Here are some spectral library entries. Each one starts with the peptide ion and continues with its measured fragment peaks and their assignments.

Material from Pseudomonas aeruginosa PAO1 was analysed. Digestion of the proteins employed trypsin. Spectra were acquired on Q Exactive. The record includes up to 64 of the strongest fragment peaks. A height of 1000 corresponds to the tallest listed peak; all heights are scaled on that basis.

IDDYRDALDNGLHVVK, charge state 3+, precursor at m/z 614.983
{129.102, 258} y1-H2O+;
{130.086, 102} y1-NH3+;
{136.075, 253} imm. Y;
{147.112, 289} y1+;
{157.060, 72};
{159.076, 247} int DA-CO;
{175.119, 223};
{178.053, 77};
{183.113, 68};
{187.071, 178} int DA;
{201.123, 519} a2+;
{210.025, 764};
{212.041, 103};
{215.139, 65};
{229.118, 292} b2+;
{232.075, 69};
{233.058, 83};
{239.972, 871};
{242.149, 73};
{246.181, 92} y2+;
{253.093, 65};
{257.981, 242};
{345.251, 76} y3+;
{357.064, 68};
{386.082, 91};
{467.734, 72};
{482.307, 214} y4+;
{566.271, 196};
{609.303, 101} parent-NH3+++;
{635.797, 105};
{636.301, 223};
{652.413, 210} y6+;
{659.390, 164};
{662.364, 198};
{679.319, 71};
{693.306, 350};
{697.729, 218};
{734.347, 196};
{742.841, 194};
{744.411, 75};
{749.846, 88} b13++;
{750.406, 493} y13++;
{752.083, 244};
{766.460, 269} y7+;
{790.756, 70};
{792.373, 79};
{799.399, 109};
{807.916, 473} y14++;
{821.395, 98};
{843.486, 98};
{849.372, 663} b7+;
{856.916, 198} y15-NH3++;
{864.452, 73} y8-NH3+;
{865.427, 1000} y15++;
{866.406, 82};
{881.482, 372} y8+;
{882.504, 89};
{962.448, 91} b8+;
{964.403, 224};
{999.472, 64};
{1077.482, 99} b9+;
{1133.529, 64};
{1248.547, 226} b11+;
{1361.655, 78}
Est. probability: 99%

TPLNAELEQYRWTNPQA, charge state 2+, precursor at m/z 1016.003
{171.113, 237} a2+;
{175.119, 71};
{183.149, 71};
{186.088, 57} int NA;
{198.123, 79} int PQ-CO;
{199.107, 188} b2+;
{210.024, 169};
{212.042, 52};
{218.113, 86} y2+;
{226.118, 359} int PQ;
{260.199, 59};
{294.180, 61} b3-H2O+;
{298.138, 168} y3-NH3+;
{312.193, 81} b3+;
{315.165, 1000} y3+;
{325.187, 84} int PLN;
{336.130, 68};
{354.140, 735};
{395.157, 59};
{426.234, 184} b4+;
{429.207, 69} y4+;
{439.229, 97};
{467.224, 501};
{497.273, 116} b5+;
{525.266, 60} int PLNAE;
{566.292, 282};
{608.304, 83} b6-H2O+;
{626.315, 107} b6+;
{680.332, 65};
{739.389, 61} b7+;
{779.407, 112};
{849.901, 67} b14-H2O++;
{850.409, 354} b14-NH3++;
{859.422, 77};
{869.512, 112};
{872.433, 111} y7+;
{878.456, 82};
{907.965, 112};
{916.469, 64};
{962.966, 71} b16-NH3++;
{1007.501, 97} parent-NH3++;
{1035.512, 194} y8+;
{1036.517, 245} y8+ M+1;
{1157.572, 438};
{1163.562, 261} y9+;
{1252.599, 270};
{1292.588, 338} y10+;
{1351.662, 74};
{1357.657, 199};
{1405.667, 441} y11+;
{1465.721, 322};
{1488.676, 74};
{1501.743, 76} b12+;
{1534.721, 359} y12+;
{1564.790, 420};
{1603.794, 106};
{1605.767, 232} y13+;
{1672.798, 109};
{1678.916, 100};
{1688.844, 108} a14+;
{1699.824, 259} b14-NH3+;
{1716.837, 650} b14+;
{1719.808, 280} y14+;
{1832.894, 87} y15+
Est. probability: 99%

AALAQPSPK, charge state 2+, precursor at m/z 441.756
{70.066, 34} imm. P;
{84.045, 13} imm. Q-NH3;
{84.082, 12} imm. K-NH3;
{86.097, 1000} imm. L/I;
{101.071, 109} imm. Q;
{115.087, 499} a2+;
{129.103, 27} y1-H2O+;
{143.081, 383} b2+;
{147.113, 39} y1+;
{157.134, 223} int AL-CO;
{185.093, 27} int PS;
{185.128, 191} int AL;
{200.102, 56} int AQ;
{211.145, 60};
{226.155, 41} y2-H2O+;
{244.165, 259} y2+;
{256.166, 240} b3+;
{269.653, 40} y5-H2O++;
{299.208, 14} a4+;
{311.693, 10};
{313.153, 11} int QPS;
{313.186, 72} y3-H2O+;
{327.202, 64} b4+;
{331.196, 58} y3+;
{341.181, 39};
{370.718, 93} y7++;
{406.235, 12} y8++;
{410.240, 149} y4-H2O+;
{428.250, 527} y4+;
{538.300, 78} y5-H2O+;
{539.284, 154} y5-NH3+;
{556.309, 108} y5+;
{627.346, 478} y6+;
{740.429, 192} y7+;
{811.464, 26} y8+
Est. probability: 99%